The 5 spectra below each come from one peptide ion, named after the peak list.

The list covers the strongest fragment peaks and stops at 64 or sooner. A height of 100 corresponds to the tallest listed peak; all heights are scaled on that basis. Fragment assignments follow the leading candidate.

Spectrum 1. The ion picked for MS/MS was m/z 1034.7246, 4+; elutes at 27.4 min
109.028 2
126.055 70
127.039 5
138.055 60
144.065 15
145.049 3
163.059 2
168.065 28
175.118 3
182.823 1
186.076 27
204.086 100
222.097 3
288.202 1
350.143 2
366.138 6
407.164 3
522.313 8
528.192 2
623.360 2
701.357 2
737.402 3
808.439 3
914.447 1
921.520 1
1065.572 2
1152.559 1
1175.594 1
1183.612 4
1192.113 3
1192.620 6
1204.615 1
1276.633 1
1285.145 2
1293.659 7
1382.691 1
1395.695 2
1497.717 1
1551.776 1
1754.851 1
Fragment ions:
y1 +R	175.12
y2 +L	288.20
y4 +PH	522.31
y5 +T	623.36
y6 +N	737.40
y7 +A	808.44
y8 +L	921.52
y10 +GS	1065.57
y15	1551.78
b12	1204.62
y12-18	1276.63
b7-18	701.36
ox HexNAc fragment	138.06
ox HexNAc fragment	144.07
ox HexNAc-2H2O	168.07
ox HexNAc-H2O	186.08
ox HexNAc	204.09
ox HexHexNAc	366.14
ox Hex2HexNAc	528.19
Y0^2	1192.11
Y1^2	1293.66
Y0^2 iso1	1192.62
Potential peptides: {"LGLSFNSISAVDNGSLANTPHLR plus an N-glycan near 1753 Da; its composition is open": "90%"}

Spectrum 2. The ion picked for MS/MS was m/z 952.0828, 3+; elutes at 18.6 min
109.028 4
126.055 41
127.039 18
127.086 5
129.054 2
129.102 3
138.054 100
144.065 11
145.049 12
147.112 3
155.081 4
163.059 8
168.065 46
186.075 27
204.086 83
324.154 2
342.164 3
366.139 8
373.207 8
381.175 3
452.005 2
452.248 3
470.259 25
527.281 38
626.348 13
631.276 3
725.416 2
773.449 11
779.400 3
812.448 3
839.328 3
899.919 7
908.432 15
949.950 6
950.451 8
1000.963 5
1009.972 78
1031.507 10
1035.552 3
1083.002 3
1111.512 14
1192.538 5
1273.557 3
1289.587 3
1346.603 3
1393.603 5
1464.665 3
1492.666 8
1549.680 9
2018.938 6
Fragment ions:
y1 +K	147.11
y3 +PE	373.21
y4 +P	470.26
y5 +G	527.28
y6 +V	626.35
y7 +V	725.42
y8 +S	812.45
b6	631.28
b12	1289.59
b13 +G	1346.60
y1-18	129.10
y4-18	452.25
ox HexNAc fragment	138.05
ox HexNAc fragment	144.07
ox HexNAc-2H2O	168.07
ox HexNAc-H2O	186.08
ox HexNAc	204.09
ox HexHexNAc	366.14
Y0^2	908.43
Y1^2	1009.97
Y1+Fuc^2	1083.00
Y2^2	1111.51
Y3^2	1192.54
Y4^2	1273.56
Y1	2018.94
internal GP-28	127.09
internal GP	155.08
internal PPE	324.15
internal GPPE	381.18
Potential peptides: {"SGSQRDVN(HexNAc2Hex3Fuc1)C(cam)SVVGPPEK": "90%"}

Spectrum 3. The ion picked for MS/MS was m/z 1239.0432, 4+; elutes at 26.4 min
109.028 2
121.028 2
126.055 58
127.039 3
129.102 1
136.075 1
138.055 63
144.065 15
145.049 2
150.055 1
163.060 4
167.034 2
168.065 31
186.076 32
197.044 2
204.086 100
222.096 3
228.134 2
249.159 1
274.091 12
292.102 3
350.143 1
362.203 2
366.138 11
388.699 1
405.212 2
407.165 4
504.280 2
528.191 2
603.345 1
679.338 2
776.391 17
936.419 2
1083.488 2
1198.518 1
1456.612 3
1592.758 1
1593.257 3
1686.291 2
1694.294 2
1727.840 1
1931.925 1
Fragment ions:
y3 +NTK	362.20
y6 +PGY	679.34
y7 +P	776.39
y7^2	388.70
y8 +C(cam)	936.42
y9 +F	1083.49
y10 +D	1198.52
y13 +GSN	1456.61
b3 +YIQ	405.21
b4 +V	504.28
b5 +V	603.35
y1-18	129.10
a2	249.16
ox HexNAc fragment	138.06
ox HexNAc fragment	144.07
ox HexNAc-2H2O	168.07
ox HexNAc-H2O	186.08
ox HexNAc	204.09
ox HexHexNAc	366.14
ox Hex2HexNAc	528.19
Y0^2	1592.76
Y1^2	1694.29
internal QV	228.13
Y immonium	136.08
Y0^2 iso1	1593.26
Potential peptides: {"YIQVVYLHNNNISAVGSNDFC(cam)PPGYNTK with an N-glycan of about 1769 Da, composition not settled": "90%"}

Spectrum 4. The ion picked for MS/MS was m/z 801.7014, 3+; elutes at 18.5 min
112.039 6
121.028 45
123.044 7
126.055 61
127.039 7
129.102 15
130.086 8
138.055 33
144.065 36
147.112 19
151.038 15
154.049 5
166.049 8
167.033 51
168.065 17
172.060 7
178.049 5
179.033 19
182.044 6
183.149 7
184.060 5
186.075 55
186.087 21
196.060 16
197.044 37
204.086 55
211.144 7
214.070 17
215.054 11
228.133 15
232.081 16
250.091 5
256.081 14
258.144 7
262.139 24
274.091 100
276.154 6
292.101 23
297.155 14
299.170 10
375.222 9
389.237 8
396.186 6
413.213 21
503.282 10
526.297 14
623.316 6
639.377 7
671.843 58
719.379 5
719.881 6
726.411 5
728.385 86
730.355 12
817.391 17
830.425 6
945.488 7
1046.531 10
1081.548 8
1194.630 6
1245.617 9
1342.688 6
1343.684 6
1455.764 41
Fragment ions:
y1 +K	147.11
y2 +D	262.14
y3 +I	375.22
y6 +PEE	730.36
y7 +S	817.39
y8 +K	945.49
y9 +T	1046.53
y11 +AQ	1245.62
y11^2	623.32
y12 +P	1342.69
y12^2	671.84
b2 +IP	211.14
b6	639.38
b7 +S	726.41
b10 +PEE	1081.55
b11 +I	1194.63
y1-18	129.10
y1-17	130.09
a2	183.15
ox HexNAc fragment	138.06
ox HexNAc fragment	144.07
ox HexNAc-2H2O	168.07
ox HexNAc-H2O	186.08
ox HexNAc	204.09
ox NeuAc-H2O	274.09
ox NeuAc	292.10
Y0^2	728.39
Y0	1455.76
internal PAQ	297.16
internal PAQTK	526.30
y12 iso1	1343.68
Potential peptides: {"IPAQTKSPEEIDK plus O-linked sugar of composition HexNAc1Hex1NeuAc2 (+947.323 Da), site not determined": "90%"}

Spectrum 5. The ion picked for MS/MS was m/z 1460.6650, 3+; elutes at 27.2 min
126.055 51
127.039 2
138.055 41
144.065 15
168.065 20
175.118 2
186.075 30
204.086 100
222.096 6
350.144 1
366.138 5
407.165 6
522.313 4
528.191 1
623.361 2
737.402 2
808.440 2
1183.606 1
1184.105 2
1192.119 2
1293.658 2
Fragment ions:
y1 +R	175.12
y4 +PHL	522.31
y5 +T	623.36
y6 +N	737.40
y7 +A	808.44
ox HexNAc fragment	138.06
ox HexNAc fragment	144.07
ox HexNAc-2H2O	168.07
ox HexNAc-H2O	186.08
ox HexNAc	204.09
ox HexHexNAc	366.14
ox Hex2HexNAc	528.19
Y0^2	1192.12
Y1^2	1293.66
Potential peptides: {"LGLSFNSISAVDNGSLANTPHLR plus an N-glycan near 1997 Da; its composition is open": "90%"}

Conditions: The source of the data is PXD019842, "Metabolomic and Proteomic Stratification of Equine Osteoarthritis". Material from Equus caballus was analysed. Proteins were subjected to digestion with trypsin. The spectra were recorded on Q Exactive.